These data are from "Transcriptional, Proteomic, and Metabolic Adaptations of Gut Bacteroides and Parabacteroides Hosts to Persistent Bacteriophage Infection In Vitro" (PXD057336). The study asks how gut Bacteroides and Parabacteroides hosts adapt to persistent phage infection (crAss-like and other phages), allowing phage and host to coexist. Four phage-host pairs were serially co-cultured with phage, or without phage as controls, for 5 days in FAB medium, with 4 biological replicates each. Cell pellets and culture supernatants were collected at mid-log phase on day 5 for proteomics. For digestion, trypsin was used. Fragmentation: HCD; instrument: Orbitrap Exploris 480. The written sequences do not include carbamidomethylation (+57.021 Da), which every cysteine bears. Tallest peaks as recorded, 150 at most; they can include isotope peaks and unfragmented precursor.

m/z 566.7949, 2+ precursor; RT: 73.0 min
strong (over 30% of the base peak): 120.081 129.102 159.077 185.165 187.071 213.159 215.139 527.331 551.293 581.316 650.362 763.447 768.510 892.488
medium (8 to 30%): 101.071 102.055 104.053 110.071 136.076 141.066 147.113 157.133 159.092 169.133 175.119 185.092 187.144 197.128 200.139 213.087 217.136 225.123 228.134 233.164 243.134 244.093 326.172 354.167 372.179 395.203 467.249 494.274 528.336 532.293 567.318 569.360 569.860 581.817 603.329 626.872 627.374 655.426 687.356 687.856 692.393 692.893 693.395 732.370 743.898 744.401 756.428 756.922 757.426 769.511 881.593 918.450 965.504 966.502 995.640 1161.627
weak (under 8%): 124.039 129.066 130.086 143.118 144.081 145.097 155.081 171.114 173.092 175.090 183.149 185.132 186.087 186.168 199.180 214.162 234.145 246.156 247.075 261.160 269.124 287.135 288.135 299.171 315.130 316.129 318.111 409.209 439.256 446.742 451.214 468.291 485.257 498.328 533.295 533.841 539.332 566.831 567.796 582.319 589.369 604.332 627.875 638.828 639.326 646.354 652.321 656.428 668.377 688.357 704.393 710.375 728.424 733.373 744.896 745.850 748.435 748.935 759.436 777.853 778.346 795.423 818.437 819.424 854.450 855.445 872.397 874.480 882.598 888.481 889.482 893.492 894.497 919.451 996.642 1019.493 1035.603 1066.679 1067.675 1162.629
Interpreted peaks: 215.139 b2, 197.128 b2-H2O, 102.055 Imm-E, 175.119 y1, 104.053 Imm-M, 603.329 y5, 159.092 Imm-W, 732.370 y6, 187.144 a2, 918.450 y7, 532.293 y4, 854.450 y7-CH4SO, 539.332 y5-CH4SO, 733.373 y6 M+1, 919.451 y7 M+1, 668.377 y6-CH4SO, 1019.493 y8, 451.214 y7-NH3++, 604.332 y5 M+1, 468.291 y4-CH4SO, 533.295 y4 M+1
Candidates:
#1 ITWEAPLM(+15.99)R, 90%
Precursor error: +0.5 ppm; Matched intensity: 14%; Bonds covered: 6 of 8; Neutral mass: 1131.575 Da; Stretches of unproven order: P6-M8
Likely interfering peptide: GEGAMDAANILKPALAR, charge 3, m/z 566.64; its peaks: 187.071 b2, 244.093 b3, 246.156 y2, 315.130 b4, 527.331 y5, 655.426 y6, 768.510 y7, 881.593 y8, 995.640 y9, 1066.679 y10